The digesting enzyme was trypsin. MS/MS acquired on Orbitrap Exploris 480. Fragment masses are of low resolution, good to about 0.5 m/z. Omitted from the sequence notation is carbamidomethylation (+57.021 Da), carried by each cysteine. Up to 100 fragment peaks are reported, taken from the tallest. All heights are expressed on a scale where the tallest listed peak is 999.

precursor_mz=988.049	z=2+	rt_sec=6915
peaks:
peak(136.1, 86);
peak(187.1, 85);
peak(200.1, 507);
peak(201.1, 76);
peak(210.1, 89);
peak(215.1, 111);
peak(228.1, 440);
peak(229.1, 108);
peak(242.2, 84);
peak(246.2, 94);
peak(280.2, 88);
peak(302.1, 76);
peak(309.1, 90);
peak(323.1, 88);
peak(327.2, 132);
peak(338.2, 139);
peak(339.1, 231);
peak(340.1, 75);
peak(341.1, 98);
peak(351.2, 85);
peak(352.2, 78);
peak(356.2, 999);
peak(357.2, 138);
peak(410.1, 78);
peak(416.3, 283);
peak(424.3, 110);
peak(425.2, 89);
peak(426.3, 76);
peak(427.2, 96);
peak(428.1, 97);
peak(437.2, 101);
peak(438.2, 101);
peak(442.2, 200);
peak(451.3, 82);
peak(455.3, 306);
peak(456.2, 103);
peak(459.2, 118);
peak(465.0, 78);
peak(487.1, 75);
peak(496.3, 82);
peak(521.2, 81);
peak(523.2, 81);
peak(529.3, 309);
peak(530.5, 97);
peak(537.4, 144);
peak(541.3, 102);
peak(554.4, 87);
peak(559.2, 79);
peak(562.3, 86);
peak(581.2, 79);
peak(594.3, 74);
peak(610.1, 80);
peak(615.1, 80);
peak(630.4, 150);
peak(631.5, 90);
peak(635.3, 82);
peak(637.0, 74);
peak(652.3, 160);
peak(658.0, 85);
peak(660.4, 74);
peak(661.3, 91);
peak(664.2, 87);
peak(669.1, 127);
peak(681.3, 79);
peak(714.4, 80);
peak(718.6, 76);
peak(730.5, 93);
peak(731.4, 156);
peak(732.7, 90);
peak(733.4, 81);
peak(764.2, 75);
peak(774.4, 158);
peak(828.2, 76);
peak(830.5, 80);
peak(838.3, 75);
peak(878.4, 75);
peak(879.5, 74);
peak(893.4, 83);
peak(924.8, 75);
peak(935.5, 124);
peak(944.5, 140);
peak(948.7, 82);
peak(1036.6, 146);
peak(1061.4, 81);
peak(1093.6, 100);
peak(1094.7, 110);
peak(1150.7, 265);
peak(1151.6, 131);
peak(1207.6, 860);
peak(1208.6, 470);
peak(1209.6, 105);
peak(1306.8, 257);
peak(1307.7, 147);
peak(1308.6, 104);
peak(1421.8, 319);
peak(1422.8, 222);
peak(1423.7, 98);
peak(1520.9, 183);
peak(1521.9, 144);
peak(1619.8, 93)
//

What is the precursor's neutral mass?
Take the m/z, subtract 1.00728, multiply what remains by 2, and you get 1974.083 Da.

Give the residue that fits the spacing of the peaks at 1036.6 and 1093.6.
Subtraction gives 57.0, which matches the residue mass of glycine (G) (57.0).

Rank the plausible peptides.
NLQVVDVGGGTGFTTLGIVK, 0.99

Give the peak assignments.
246.2 y2, 416.3 y4, 529.3 y5, 630.4 y6, 731.4 y7, 935.5 y9, 1036.6 y10, 1093.6 y11, 1150.7 y12, 1207.6 y13, 1306.8 y14, 1421.8 y15, 1520.9 y16, 1619.8 y17, 228.1 b2, 356.2 b3, 455.3 b4, 554.4 b5, 714.4 y7-17, 210.1 b2-18, 338.2 b3-18, 339.1 b3-17, 437.2 b4-18, 438.2 b4-17, 537.4 b5-17, 652.3 b6-17, 200.1 a2, 427.2 a4, 357.2 b3 13C, 456.2 b4 13C, 530.5 y5 13C, 1151.6 y12 13C, 1208.6 y13 13C, 1307.7 y14 13C, 1422.8 y15 13C, 1521.9 y16 13C